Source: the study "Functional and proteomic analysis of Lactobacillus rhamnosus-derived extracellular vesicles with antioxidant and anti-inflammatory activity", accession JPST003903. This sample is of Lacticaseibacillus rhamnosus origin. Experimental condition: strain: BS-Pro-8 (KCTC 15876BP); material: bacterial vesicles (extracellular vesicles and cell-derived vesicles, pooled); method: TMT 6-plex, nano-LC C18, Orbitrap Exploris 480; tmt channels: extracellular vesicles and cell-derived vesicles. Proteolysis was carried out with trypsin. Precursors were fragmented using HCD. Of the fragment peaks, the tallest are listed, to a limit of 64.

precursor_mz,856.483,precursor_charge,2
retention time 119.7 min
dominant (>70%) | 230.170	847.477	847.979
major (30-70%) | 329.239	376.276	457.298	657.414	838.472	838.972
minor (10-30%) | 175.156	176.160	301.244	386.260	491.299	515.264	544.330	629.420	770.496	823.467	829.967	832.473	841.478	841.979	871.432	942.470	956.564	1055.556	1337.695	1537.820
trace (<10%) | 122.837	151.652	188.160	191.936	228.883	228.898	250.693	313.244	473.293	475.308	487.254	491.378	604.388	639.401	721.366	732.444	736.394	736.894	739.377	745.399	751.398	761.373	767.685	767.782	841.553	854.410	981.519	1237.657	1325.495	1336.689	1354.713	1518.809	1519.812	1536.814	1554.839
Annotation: 376.28 -> y1 +K[+229.1629]; 491.30 -> y2 +D; 604.39 -> y3 +L; 732.44 -> y4 +Q; 871.43 -> y5 +D[+23.9581]; 942.47 -> y6 +A; 1055.56 -> y7 +I; 329.24 -> b1 +[+229.1629]-V; 457.30 -> b2 +Q; 544.33 -> b3 +S; 657.41 -> b4 +I; 770.50 -> b5 +I; 1336.69 -> b10; 473.29 -> y2-18; 854.41 -> y5-17; 1237.66 -> y9-18; 639.40 -> b4-18; 301.24 -> a1; 629.42 -> a4; 847.48 -> precursor-18^2; 230.17 -> whole tag; 847.98 -> precursor-18^2 isotope
Suggested sequence: [+229.1629]-VQSIIADQLDK[+229.1629] + an aluminium ion in place of three protons (+23.958 Da) (site open)
Posterior probability: 0.90
Protein: Acyl carrier protein (acpP, A0A0E3CZK3)
Neutral mass: 1710.951 Da